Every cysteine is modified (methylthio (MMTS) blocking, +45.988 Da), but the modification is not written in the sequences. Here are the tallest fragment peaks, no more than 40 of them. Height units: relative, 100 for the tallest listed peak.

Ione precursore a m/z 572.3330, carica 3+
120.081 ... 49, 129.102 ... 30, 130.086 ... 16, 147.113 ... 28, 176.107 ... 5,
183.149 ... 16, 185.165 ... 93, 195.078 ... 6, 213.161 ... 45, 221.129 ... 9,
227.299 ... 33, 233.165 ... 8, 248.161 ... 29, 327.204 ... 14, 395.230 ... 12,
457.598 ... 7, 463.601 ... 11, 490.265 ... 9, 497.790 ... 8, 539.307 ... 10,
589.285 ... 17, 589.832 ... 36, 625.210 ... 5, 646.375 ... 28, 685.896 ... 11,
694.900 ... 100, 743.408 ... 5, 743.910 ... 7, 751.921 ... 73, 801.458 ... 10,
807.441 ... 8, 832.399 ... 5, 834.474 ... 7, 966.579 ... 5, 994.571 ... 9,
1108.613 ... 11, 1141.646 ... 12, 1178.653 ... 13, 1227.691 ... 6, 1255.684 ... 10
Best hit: LVNPLTSRPTAGLFTK
Est. probability: 0.99
Modifications: none | Calculated monoisotopic mass: 1713.9778 Da | Error: -0.3 ppm | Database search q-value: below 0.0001
Peak assignments: y1 (147.113) | y2 (248.161) | y3 (395.230) | y8 (834.474) | y10^2+ (539.307) | y11 (1178.653) | y11^2+ (589.832) | y12^2+ (646.375) | y13^2+ (694.900) | y13^3+ (463.601) | y14^2+ (751.921) | y15^2+ (801.458) | b2 (213.161) | b3 (327.204) | y1-H2O (129.102) | y1-NH3 (130.086) | y13-H2O^2+ (685.896) | y14-NH3^2+ (743.408) | a2 (185.165) | imm F (120.081) | y14-NH3^2+ 13C (743.910)

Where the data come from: Sample species: Arabidopsis thaliana. Sample conditions: strain: Col-0; material: seedlings, 7-day-old; extract: streptavidin pull-down of biotinylated proteins, on-bead trypsin digest. Proteins were proteolysed with trypsin. The spectra come from Orbitrap Exploris 480, and fragmentation was by HCD.